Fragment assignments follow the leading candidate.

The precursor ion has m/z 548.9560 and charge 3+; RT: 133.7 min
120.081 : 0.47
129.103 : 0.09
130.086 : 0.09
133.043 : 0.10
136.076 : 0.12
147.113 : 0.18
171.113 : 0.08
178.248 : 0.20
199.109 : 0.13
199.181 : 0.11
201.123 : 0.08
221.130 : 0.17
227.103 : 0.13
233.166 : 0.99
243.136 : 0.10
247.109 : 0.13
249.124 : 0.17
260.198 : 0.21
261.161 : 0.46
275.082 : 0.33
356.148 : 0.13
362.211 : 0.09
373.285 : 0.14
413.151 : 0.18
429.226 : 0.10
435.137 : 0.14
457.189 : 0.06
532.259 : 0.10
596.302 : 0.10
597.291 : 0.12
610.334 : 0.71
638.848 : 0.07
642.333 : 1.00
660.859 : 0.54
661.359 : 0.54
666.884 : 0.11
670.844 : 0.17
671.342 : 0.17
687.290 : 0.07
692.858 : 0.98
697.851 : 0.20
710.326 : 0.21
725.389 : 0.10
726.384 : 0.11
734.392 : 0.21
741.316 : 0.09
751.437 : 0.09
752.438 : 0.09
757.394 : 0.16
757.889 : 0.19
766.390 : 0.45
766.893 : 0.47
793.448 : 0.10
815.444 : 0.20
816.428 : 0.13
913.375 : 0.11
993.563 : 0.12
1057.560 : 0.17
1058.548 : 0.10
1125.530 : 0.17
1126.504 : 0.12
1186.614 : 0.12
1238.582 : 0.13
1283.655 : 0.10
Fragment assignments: y11++ (642.333), a2 (233.166), y12++ (692.858), y11-CH4SO++ (610.334), y12-CH4SO++ M+1 (661.359), y12-CH4SO++ (660.859), immonium F (120.081), y13++ M+1 (766.893), b2 (261.161), y13++ (766.390), y2 (260.198), y13-CH4SO++ (734.392), y13-H2O++ M+1 (757.889), y1 (147.113), int(FT-CO) (221.130), y9 (1057.560), int(FT) (249.124), y13-H2O++ (757.394), y3 (373.285), int(TP) (199.109), int(PE) (227.103), y9-CH4SO (993.563), y10 (1186.614), y11 (1283.655), y7 (793.448), y1-H2O (129.103), y1-NH3 (130.086), b3 (362.211), int(TP-CO) (171.113), int(IS) (201.123)
Likeliest peptide: IFTPEEISSM(+15.99)VLLK, carrying a sodium ion in place of a proton (+21.982 Da) at an undetermined site, 0.90

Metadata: Sample species: Caenorhabditis elegans. Digestion enzyme: trypsin. How were the spectra acquired? On Orbitrap Fusion Lumos, using HCD.